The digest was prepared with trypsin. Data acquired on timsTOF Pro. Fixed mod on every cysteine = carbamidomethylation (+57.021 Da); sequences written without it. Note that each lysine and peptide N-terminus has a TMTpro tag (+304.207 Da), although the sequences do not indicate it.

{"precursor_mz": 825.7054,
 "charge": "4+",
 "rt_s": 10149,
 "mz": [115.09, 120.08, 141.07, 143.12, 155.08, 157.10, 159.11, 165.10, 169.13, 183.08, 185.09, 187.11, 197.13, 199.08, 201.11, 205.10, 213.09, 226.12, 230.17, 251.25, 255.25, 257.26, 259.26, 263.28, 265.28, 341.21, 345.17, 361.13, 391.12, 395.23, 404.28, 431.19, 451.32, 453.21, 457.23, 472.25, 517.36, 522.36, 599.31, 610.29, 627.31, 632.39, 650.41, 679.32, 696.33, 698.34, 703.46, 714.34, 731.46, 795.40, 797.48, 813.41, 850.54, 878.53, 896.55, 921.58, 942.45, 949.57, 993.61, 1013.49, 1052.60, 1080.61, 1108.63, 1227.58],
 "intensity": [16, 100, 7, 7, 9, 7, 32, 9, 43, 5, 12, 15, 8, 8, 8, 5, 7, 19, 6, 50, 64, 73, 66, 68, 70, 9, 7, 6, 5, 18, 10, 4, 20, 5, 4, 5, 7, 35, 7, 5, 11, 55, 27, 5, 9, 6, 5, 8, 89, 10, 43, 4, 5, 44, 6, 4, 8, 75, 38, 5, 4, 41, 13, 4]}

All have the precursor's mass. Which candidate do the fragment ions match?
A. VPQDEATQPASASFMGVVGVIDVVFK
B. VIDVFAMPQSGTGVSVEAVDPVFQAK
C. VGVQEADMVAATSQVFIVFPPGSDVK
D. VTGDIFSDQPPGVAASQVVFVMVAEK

Chosen: B (VIDVFAMPQSGTGVSVEAVDPVFQAK). Per candidate, the matched b and y ions number 2 for A, 14 for B, 2 for C and 2 for D.

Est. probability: 0.99
Fragment assignments:
120.08 imm F
157.10 GV internal
169.13 PV-28 internal
197.13 PV internal
226.12 PQ internal
404.28 b1
451.32 y1
517.36 b2
522.36 y2
632.39 b3
650.41 y3
703.46 a4
731.46 b4
797.48 y4
850.54 a5
878.53 b5
896.55 y5
921.58 a6
949.57 b6
993.61 y6
1052.60 a7
1080.61 b7
1108.63 y7